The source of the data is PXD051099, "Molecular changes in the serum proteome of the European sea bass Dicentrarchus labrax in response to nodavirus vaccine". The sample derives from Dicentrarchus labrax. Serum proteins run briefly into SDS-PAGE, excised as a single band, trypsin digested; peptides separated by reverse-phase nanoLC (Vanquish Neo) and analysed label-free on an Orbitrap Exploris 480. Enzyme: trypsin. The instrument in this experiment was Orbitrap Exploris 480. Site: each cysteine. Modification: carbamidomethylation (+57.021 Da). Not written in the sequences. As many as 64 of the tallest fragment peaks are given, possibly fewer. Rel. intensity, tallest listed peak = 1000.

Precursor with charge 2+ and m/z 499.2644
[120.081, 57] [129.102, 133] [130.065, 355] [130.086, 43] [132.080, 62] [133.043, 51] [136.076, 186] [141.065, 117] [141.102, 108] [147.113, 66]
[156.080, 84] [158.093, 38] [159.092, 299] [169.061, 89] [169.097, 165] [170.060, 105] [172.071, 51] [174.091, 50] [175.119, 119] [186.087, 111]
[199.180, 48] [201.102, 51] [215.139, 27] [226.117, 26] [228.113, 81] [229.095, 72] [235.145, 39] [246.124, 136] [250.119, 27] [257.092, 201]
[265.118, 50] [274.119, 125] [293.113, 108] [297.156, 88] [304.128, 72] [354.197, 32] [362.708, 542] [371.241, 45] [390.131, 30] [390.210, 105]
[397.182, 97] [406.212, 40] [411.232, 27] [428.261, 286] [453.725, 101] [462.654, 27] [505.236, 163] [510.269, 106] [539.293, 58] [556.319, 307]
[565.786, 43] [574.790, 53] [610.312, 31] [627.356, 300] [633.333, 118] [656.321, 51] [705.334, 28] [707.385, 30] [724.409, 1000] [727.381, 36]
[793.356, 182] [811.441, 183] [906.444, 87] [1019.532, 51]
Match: WSPAQGPVR
Match confidence: 99%
Other possibilities: none found
Monoisotopic mass: 996.5141 Da; Precursor mass error: +0.1 ppm; From protein: Fibronectin (fn1b, A0A8C4NUH6); Taxon: Dicentrarchus labrax; Neutral mass: 996.514 Da
Interpreted peaks: 175.119: y1, 371.241: y3, 428.261: y4, 556.319: y5, 627.356: y6, 724.409: y7, 362.708: y7++, 811.441: y8, 274.119: b2, 158.093: y1-NH3, 411.232: y4-NH3, 539.293: y5-NH3, 707.385: y7-NH3, 354.197: y7-NH3++, 246.124: a2, 141.102: int. PA-CO, 169.097: int. PA, 297.156: int. PAQ, 159.092: imm W
Probably mixed in: ANYELLCKDNTR, 3+, precursor 499.58. Ions: 186.087: b2, 390.210: y3, 505.236: y4, 633.333: y5, 793.356: y6, 906.444: y7, 1019.532: y8